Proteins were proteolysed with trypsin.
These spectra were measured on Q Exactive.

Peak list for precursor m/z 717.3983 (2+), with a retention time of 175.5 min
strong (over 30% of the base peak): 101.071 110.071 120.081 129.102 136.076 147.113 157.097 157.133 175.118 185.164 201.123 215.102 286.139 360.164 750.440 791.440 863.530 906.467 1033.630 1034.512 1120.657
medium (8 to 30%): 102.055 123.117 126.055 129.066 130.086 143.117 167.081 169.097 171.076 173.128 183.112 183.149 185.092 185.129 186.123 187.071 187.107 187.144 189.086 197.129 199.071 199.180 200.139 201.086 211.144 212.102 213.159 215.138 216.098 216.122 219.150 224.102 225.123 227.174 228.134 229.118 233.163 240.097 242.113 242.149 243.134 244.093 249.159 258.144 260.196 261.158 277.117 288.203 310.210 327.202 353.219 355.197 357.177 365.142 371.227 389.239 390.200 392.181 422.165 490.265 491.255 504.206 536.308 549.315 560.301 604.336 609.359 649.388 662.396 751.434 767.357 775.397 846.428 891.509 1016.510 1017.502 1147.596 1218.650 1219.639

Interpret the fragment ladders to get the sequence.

Precursor neutral mass is 1432.782 Da (m/z 717.3983, charge state 2+).

y-ion series, C-terminus onward, starting at 19.018 (water plus a proton):
y1 147.113: +128.095 = K
y2 260.196: +113.083 = L/I
y3 389.239: +129.043 = E
y4 536.308: +147.069 = F
y5 649.388: +113.080 = L/I
y6 750.440: +101.052 = T
y7 863.530: +113.090 = L/I
y9 1033.630: +170.100 = a gap that fits A + V, or G + L/I (order open)
y10 1120.657: +87.027 = S
From the final y ion to the whole peptide (MH+): 313.13 = a gap (residues unknown)

So far the sequence reads [gap 313.13]S[gap 170.100]LTLFELK, with masses in place of the unread parts. Each L may be isoleucine.

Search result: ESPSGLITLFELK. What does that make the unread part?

313.13 = ESP (calculated 313.127)
170.100 = GL (calculated 170.106)
The peptide's calculated mass is 1432.781 Da.

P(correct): 0.99
Explained peaks: 102.055 (a1+), 120.081 (immonium F), 129.102 (y1-H2O+), 130.086 (y1-NH3+), 147.113 (y1+), 189.086 (a2+), 199.071 (b2-H2O+), 224.102 (int PSG-H2O), 242.113 (int PSG), 258.144 (int SGL), 260.196 (y2+), 286.139 (a3+), 355.197 (int PSGL), 371.227 (y3-H2O+), 389.239 (y3+), 390.200 (int LFE), 536.308 (y4+), 609.359 (y11++), 649.388 (y5+), 750.440 (y6+), 863.530 (y7+), 1033.630 (y9+), 1120.657 (y10+)
Probably mixed in: VDALQDEINFLR (2+, m/z 716.88): 175.118 (y1+), 215.102 (b2+), 288.203 (y2+), 549.315 (y4+), 662.396 (y5+), 791.440 (y6+), 906.467 (y7+), 1218.650 (y10+)